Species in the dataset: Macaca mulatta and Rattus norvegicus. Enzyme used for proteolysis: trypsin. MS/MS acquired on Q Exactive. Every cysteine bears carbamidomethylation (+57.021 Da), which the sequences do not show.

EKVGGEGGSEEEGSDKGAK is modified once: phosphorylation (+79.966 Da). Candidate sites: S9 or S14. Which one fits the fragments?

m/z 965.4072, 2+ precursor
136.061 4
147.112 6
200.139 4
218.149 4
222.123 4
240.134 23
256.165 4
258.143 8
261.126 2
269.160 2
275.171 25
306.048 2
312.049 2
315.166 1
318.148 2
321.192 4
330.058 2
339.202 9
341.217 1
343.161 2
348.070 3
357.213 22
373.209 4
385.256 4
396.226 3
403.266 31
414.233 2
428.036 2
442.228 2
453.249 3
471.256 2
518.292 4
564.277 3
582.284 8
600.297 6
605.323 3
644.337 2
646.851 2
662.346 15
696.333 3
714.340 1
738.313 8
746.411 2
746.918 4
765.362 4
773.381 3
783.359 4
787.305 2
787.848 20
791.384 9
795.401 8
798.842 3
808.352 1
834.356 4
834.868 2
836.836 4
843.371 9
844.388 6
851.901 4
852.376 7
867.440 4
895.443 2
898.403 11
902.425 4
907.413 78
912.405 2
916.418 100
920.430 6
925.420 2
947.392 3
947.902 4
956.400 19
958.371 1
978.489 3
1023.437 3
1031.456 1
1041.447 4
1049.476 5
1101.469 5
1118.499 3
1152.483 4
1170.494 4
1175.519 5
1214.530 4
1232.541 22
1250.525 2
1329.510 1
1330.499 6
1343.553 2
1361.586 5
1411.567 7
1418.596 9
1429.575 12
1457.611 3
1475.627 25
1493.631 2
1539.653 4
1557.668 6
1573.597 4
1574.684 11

The site turns out to be S9: EKVGGEGGS(+79.97)EEEGSDKGAK. The ions y(7) at 662.346, y(8) at 791.384 and y(9) at 920.430 fit S9 and not S14.

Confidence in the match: confident
Annotation: precursor-H3PO4^2 at 916.418, y(4) at 403.266, y(3) at 275.171, y(16)-H3PO4 at 1475.627, b(2)-H2O at 240.134, b(3) at 357.213, y(13)-H3PO4 at 1232.541, y(17)-H3PO4^2 at 787.848, precursor-H2O^2 at 956.400, y(7) at 662.346, b(15)-H3PO4 at 1429.575, y(17)-H3PO4 at 1574.684, y(15)-H3PO4 at 1418.596, b(3)-H2O at 339.202, y(8) at 791.384, b(18)-H3PO4^2 at 843.371, y(16)-H3PO4^2 at 738.313, b(2) at 258.143, b(6)-H2O at 582.284, b(16)-H3PO4 at 1557.668, b(6) at 600.297, y(1) at 147.112, y(9) at 920.430, y(10) at 1049.476, y(12)-H3PO4 at 1175.519, y(14)-H3PO4 at 1361.586, y(16) at 1573.597, y(18)-H3PO4^2 at 851.901, b(12)-H3PO4 at 1170.494, y(2) at 218.149, y(4)-H2O at 385.256, y(17)^2 at 836.836, y(5) at 518.292, b(11)-H3PO4 at 1041.447, y(2)-H2O at 200.139, y(9)-H2O at 902.425, b(9)-H3PO4 at 783.359, y(8)-H2O at 773.381, b(4)-H2O at 396.226, b(8)-H2O at 696.333, y(6) at 605.323, y(11)-H3PO4 at 1118.499, b(5)-H2O at 453.249, b(4) at 414.233, y(7)-H2O at 644.337, b(10)-H3PO4 at 912.405, b(5) at 471.256, int. VGGE at 343.161, y(16)^2 at 787.305, y(10)-H2O at 1031.456, b(8) at 714.340